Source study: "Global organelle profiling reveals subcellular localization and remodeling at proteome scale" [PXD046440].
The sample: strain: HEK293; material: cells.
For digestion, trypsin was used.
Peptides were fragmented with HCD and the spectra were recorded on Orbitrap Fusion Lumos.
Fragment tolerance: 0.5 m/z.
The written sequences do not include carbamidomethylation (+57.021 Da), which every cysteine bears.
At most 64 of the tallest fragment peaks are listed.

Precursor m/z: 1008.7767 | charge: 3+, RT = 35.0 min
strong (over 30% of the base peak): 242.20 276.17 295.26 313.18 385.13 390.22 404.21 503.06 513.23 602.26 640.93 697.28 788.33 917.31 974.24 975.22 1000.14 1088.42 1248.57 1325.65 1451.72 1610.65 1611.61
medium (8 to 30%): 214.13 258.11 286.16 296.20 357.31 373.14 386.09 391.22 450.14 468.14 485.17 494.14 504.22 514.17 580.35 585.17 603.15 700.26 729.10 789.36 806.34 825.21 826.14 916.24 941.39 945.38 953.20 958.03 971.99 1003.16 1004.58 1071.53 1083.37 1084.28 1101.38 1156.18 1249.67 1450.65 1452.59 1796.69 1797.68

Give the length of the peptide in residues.
It contains 27 residues.

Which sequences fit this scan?
QLAPGMVQQM[Oxidation]QSVCSDCNGEGEVINEK
Match confidence: 95%

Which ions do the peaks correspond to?
b2 = 242.20, y3 = 390.22, b3 = 313.18, y7 = 788.33, y4 = 503.06, y14 = 1610.65, y5 = 602.26, b7 = 697.28, y9 = 974.24, y2 = 276.17, y11 = 1248.57, y14 M+1 = 1611.61, y8 = 917.31, y10 = 1088.42, y16 M+1 = 1797.68, y3 M+1 = 391.22, y5 M+1 = 603.15, y2-H2O = 258.11, b8 = 825.21, a2 = 214.13, y13 = 1450.65, y11 M+1 = 1249.67, y4 M+1 = 504.22, y16 = 1796.69, y3-NH3 = 373.14, b10-NH3 = 1083.37, b5-NH3 = 450.14, y5-NH3 = 585.17, y10-NH3 = 1071.53, b6-H2O = 580.35, y7 M+1 = 789.36, y4-H2O = 485.17